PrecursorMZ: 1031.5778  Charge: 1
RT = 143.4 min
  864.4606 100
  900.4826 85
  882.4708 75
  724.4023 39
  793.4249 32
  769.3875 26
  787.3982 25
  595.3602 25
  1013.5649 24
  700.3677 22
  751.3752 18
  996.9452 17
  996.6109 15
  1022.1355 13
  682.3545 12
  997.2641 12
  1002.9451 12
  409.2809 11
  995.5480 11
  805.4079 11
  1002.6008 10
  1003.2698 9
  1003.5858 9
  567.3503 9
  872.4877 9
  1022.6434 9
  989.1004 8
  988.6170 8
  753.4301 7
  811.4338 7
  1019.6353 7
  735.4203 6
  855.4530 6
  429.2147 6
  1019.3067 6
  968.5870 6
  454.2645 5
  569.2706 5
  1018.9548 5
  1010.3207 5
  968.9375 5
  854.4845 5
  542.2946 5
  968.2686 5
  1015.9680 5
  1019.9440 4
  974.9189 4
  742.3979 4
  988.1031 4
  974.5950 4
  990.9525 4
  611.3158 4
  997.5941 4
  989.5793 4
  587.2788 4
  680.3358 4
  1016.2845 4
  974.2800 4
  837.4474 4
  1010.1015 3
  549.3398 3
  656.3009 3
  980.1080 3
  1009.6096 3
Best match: ILWESASLL (confidence 99%)
Mods: none
Molecular formula: C49H78N10O14
Matched intensity: 37%
Source protein: Complement C3 (C3, Q2UVX4)
Position in protein: 1310-1318
Observed mass: 1030.571 Da
Residues whose order the peaks leave open: W3-E4, S5-A6
Interpreted peaks: 805.4079 -> y7+, 542.2946 -> b4+, 700.3677 -> b6+, 787.3982 -> b7+, 900.4826 -> b8+, 611.3158 -> b5-H2O+, 682.3545 -> b6-H2O+, 769.3875 -> b7-H2O+, 882.4708 -> b8-H2O+, 872.4877 -> a8+, 1013.5649 -> precursor-H2O+, 429.2147 -> int. LWE

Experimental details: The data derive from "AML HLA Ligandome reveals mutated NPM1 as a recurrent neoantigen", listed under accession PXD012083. The sample originates from Homo sapiens. Recorded for this sample: material: peripheral blood mononuclear cells; clinical group: acute myeloid leukemia; extract: HLA-bound peptides (immunoprecipitation). The experiment did not involve protease digestion of the sample. Which fragmentation method? CID.